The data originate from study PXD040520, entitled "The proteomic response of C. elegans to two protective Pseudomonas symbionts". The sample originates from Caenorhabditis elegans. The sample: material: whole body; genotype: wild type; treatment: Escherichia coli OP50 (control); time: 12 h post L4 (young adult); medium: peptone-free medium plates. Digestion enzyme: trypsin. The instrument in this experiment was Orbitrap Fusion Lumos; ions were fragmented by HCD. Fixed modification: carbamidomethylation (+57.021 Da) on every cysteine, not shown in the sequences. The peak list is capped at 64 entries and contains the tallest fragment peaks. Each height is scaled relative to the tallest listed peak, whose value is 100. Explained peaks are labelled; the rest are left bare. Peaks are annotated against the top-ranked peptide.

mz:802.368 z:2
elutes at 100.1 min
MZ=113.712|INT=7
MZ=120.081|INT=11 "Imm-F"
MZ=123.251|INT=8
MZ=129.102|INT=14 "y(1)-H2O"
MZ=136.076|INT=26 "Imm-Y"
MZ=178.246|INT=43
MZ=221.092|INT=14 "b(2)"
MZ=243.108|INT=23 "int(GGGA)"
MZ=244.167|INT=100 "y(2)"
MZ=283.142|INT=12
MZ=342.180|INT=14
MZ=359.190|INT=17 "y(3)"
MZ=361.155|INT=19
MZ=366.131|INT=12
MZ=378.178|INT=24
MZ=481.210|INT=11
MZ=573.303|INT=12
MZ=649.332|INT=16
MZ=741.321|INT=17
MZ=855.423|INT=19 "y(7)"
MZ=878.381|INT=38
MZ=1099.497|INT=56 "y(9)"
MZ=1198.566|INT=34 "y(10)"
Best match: YGGGAVDESYFVDPK (0.90)
Modifications: none | Calculated monoisotopic mass: 1602.7202 Da | Explained intensity: 57% | Bond coverage: 6 of 14 | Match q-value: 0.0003 | Protein: Protein ctg-1 (ctg-1, O17907) | Position in protein: 257-271